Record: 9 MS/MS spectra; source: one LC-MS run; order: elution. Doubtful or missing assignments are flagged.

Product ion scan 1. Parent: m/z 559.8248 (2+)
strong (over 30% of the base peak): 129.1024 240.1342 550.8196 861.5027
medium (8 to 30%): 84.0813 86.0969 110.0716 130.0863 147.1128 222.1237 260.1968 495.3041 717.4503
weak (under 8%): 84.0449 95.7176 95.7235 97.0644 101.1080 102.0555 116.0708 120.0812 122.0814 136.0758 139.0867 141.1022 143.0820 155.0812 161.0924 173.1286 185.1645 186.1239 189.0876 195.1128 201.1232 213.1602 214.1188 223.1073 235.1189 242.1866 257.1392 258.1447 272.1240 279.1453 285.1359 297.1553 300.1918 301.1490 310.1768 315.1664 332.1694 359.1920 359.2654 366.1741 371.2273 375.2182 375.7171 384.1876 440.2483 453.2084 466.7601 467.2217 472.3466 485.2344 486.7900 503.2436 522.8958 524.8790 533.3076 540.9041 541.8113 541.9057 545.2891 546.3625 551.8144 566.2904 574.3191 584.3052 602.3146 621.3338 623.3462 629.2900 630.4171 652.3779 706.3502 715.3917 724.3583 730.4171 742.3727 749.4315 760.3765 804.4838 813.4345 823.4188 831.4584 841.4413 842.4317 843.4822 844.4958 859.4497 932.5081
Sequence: EKGSSASLVLK
ID confidence: very high
Calculated mass: 1117.6343 Da; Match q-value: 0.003; Taxon: Homo sapiens; Precursor neutral mass: 1117.635 Da; Order not fixed by the main ion series: A6-S7
Peak assignments: [(147.1128, "y1 +K"), (260.1968, "y2 +L"), (359.2654, "y3 +V"), (472.3466, "y4 +L"), (630.4171, "y6 +AS"), (717.4503, "y7 +S"), (804.4838, "y8 +S"), (861.5027, "y9 +G"), (495.3041, "y10²⁺ +K"), (258.1447, "b2 +EK"), (315.1664, "b3 +G"), (760.3765, "b8"), (859.4497, "b9 +V"), (129.1024, "y1-H2O"), (130.0863, "y1-NH3"), (242.1866, "y2-H2O"), (486.7900, "y10-NH3²⁺"), (240.1342, "b2-H2O"), (297.1553, "b3-H2O"), (384.1876, "b4-H2O"), (272.1240, "b6-NH3²⁺"), (629.2900, "b7-H2O"), (742.3727, "b8-H2O"), (841.4413, "b9-H2O"), (842.4317, "b9-NH3"), (102.0555, "a1"), (831.4584, "a9"), (550.8196, "precursor-H2O²⁺"), (173.1286, "int(SL-CO)"), (185.1645, "int(LV-CO)"), (186.1239, "int(KG)"), (201.1232, "int(SL)"), (213.1602, "int(LV)"), (300.1918, "int(SLV)"), (359.1920, "int(SASL)"), (371.2273, "int(ASLV)"), (84.0449, "Imm-E-H2O"), (84.0813, "Imm-K-NH3"), (86.0969, "Imm-L/I"), (101.1080, "Imm-K")]

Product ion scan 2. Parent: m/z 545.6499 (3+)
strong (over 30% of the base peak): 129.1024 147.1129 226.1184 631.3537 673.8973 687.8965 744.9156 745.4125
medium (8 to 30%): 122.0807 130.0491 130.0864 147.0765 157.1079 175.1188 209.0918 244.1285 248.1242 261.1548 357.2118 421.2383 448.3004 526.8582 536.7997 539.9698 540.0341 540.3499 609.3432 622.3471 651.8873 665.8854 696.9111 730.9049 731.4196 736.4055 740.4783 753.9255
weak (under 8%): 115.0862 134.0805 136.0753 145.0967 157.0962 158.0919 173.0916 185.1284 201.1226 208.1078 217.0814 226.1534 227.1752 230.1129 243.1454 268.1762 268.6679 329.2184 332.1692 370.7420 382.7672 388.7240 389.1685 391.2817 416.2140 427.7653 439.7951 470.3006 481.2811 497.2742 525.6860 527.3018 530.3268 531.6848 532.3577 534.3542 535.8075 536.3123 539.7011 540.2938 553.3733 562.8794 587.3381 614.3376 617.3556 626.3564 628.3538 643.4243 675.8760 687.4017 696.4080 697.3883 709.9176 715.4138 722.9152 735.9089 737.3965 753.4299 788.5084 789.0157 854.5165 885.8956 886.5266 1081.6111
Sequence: unassigned
Precursor neutral mass: 1633.928 Da

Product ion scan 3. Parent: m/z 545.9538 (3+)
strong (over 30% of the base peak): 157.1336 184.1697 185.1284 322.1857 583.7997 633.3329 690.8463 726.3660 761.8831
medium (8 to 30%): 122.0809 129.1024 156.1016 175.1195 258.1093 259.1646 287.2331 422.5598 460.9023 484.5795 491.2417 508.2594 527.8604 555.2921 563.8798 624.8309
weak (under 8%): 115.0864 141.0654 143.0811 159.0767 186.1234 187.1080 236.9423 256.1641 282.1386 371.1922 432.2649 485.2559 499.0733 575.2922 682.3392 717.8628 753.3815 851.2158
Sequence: LAADVGKSGTEREFR
ID confidence: very high
Calculated mass: 1634.8376 Da; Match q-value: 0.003; Taxon: Homo sapiens; Precursor neutral mass: 1634.840 Da; Order not fixed by the main ion series: S8-E13
Peak assignments: [(175.1195, "y1 +R"), (322.1857, "y2 +F"), (491.2417, "y8²⁺"), (555.2921, "y9²⁺ +K"), (583.7997, "y10²⁺ +G"), (633.3329, "y11²⁺ +V"), (690.8463, "y12²⁺ +D"), (460.9023, "y12³⁺"), (726.3660, "y13²⁺ +A"), (484.5795, "y13³⁺"), (761.8831, "y14²⁺ +A"), (508.2594, "y14³⁺"), (185.1284, "b2 +LA"), (256.1641, "b3 +A"), (371.1922, "b4 +D"), (682.3392, "y12-NH3²⁺"), (157.1336, "a2"), (115.0864, "int(AA-CO)"), (141.0654, "int(GT-H2O)"), (143.0811, "int(AA)"), (159.0767, "int(GT)"), (186.1234, "int(GK)"), (258.1093, "int(AAD)")]

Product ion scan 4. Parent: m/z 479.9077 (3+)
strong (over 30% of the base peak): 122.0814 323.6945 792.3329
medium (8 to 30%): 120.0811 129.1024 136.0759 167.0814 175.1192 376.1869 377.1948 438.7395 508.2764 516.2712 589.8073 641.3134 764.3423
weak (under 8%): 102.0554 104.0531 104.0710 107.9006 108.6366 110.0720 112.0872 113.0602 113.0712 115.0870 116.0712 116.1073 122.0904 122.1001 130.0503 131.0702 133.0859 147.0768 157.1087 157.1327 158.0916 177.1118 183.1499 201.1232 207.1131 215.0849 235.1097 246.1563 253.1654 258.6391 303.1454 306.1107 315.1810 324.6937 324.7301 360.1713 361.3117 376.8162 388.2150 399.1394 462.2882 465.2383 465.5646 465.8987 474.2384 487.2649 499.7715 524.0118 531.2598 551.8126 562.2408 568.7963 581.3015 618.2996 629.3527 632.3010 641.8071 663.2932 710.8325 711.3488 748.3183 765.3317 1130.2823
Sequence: (-17.03)-QMYRTEIRMAR
ID confidence: high
Calculated mass: 1436.7017 Da; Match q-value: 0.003; Taxon: Homo sapiens; Precursor neutral mass: 1436.701 Da; Order not fixed by the main ion series: Q1-R4, I7-R8
Peak assignments: [(175.1192, "y1 +R"), (246.1563, "y2 +A"), (377.1948, "y3 +M"), (323.6945, "y5²⁺ +IR"), (388.2150, "y6²⁺ +E"), (438.7395, "y7²⁺ +T"), (562.2408, "b4"), (663.2932, "b5 +T"), (792.3329, "b6 +E"), (531.2598, "b8²⁺ +IR"), (632.3010, "b10²⁺ +MA"), (157.1087, "y1-H2O"), (158.0916, "y1-NH3"), (360.1713, "y3-NH3"), (516.2712, "y4-NH3"), (258.6391, "y4-NH3²⁺"), (629.3527, "y5-NH3"), (315.1810, "y5-NH3²⁺"), (508.2764, "y8-NH3²⁺"), (589.8073, "y9-NH3²⁺"), (215.0849, "a2"), (764.3423, "a6"), (474.2384, "precursor-NH3³⁺"), (102.0554, "Imm-E"), (104.0531, "Imm-M"), (112.0872, "Imm-R-NH3"), (136.0759, "Imm-Y")]

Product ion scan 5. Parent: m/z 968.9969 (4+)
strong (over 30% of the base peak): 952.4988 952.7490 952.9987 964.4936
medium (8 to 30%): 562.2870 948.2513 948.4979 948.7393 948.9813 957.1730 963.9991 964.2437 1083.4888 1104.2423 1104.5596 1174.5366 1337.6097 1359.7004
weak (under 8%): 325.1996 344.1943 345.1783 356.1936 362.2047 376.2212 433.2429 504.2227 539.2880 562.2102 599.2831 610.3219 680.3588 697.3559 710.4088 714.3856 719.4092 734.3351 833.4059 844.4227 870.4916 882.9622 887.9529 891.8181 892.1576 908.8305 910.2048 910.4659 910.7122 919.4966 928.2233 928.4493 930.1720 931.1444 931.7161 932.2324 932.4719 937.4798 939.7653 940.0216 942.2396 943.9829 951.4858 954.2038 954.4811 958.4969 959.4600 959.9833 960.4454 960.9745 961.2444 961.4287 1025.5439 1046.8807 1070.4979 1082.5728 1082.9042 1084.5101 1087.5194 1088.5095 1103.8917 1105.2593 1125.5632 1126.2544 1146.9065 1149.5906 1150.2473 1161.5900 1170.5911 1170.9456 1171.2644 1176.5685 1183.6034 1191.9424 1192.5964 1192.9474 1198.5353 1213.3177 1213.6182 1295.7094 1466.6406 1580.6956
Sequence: unassigned
Precursor neutral mass: 3871.958 Da

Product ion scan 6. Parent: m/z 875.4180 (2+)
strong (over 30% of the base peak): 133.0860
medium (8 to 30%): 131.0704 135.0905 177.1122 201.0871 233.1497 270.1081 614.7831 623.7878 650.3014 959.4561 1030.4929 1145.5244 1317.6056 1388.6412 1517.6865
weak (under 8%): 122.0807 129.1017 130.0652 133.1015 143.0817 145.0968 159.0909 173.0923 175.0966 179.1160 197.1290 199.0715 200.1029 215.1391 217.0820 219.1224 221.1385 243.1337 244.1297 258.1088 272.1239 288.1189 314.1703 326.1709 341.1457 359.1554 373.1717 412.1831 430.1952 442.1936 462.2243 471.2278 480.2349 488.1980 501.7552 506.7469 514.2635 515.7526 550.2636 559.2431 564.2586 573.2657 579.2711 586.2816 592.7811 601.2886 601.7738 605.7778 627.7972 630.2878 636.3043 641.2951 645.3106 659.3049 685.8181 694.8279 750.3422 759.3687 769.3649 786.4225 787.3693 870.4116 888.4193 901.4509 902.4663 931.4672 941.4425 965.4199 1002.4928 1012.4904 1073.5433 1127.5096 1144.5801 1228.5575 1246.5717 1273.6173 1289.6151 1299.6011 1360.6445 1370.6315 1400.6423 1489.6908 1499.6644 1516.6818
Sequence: no peptide assigned
Precursor neutral mass: 1748.821 Da

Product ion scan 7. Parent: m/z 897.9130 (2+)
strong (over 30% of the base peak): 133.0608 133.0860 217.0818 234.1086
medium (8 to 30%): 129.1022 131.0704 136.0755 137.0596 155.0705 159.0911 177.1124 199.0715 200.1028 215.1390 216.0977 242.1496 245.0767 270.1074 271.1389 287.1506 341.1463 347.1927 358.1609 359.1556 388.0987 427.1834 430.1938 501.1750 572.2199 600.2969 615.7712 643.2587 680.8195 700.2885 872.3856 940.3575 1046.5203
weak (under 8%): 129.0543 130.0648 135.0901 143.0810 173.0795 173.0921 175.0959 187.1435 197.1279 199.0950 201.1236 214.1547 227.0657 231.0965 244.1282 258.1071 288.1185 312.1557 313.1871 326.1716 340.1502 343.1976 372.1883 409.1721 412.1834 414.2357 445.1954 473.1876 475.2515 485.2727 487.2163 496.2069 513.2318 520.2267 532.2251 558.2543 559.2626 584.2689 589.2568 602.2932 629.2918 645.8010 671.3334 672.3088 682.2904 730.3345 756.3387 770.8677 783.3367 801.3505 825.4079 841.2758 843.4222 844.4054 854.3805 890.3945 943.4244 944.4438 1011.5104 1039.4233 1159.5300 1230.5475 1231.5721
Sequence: EDLDRTGPLSM(+15.99)TTQQS
ID confidence: moderate
Precursor neutral mass: 1793.811 Da
Peak assignments: [(234.1086, "y2 +QS"), (245.0767, "b2 +ED"), (358.1609, "b3 +L"), (473.1876, "b4 +D"), (629.2918, "b5 +R"), (730.3345, "b6 +T"), (1231.5721, "b11"), (216.0977, "y2-H2O"), (227.0657, "b2-H2O"), (340.1502, "b3-H2O"), (217.0818, "a2"), (445.1954, "a4")]

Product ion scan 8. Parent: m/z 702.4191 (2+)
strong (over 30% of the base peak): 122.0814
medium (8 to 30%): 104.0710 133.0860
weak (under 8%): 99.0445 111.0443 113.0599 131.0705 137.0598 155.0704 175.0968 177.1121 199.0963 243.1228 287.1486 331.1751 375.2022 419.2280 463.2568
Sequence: unknown
Precursor neutral mass: 1402.824 Da

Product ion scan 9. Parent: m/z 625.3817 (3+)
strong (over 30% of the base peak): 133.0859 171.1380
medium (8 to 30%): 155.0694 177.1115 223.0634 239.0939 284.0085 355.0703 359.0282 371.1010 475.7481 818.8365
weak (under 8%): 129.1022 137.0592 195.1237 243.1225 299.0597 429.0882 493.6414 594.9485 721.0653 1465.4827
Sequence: unidentified
Precursor neutral mass: 1873.123 Da

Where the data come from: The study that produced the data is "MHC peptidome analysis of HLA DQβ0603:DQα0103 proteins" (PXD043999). The sample was taken from Homo sapiens. HLA class II DQB1*06:03:DQA1*01:03 proteins were purified from two EBV-transformed B cell lines and their bound peptides were identified by LC-MS/MS. The question is which HLA class I derived peptides are presented, in a line strongly reactive to a patient serum versus a weakly reactive one. HLA-DQ peptides eluted from purified protein, C18 cartridge cleanup (0.1% TFA wash, 50% acetonitrile elution), nanoLC C18 60 min gradient, Q Exactive data-dependent CID MS/MS, label free. The sample: material: EBV-transformed B cell line, HLA-DQ peptidome. Note that the peptides were measured with no protease digestion. Instrument = Q Exactive; fragmentation = HCD.